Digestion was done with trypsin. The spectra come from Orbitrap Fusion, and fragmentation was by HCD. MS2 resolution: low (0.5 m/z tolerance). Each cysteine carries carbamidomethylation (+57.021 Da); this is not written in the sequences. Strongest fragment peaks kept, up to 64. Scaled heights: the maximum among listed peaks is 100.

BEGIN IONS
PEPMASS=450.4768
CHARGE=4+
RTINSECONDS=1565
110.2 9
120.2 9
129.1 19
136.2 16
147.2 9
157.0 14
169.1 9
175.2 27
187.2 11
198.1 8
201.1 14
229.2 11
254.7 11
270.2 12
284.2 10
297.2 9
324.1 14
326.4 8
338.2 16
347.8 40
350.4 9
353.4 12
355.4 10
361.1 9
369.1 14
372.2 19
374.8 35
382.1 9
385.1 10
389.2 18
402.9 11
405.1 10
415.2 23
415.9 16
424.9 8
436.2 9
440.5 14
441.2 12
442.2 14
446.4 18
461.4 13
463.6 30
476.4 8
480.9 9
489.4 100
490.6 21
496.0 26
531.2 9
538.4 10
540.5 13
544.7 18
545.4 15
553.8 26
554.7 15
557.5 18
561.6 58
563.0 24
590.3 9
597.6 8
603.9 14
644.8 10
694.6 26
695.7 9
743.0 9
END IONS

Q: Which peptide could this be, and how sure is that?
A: QSVPSGHEPADYVTRR (confidence 0.99)

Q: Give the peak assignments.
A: 110.2 -> imm(H); 136.2 -> imm(Y); 175.2 -> y1; 297.2 -> b3-H2O; 489.4 -> y8++; 531.2 -> y4; 694.6 -> y12++ or y5; 743.0 -> y13++

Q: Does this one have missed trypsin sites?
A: It contains 1, located after R15.

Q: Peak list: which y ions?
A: y1, y4, y8 and y13.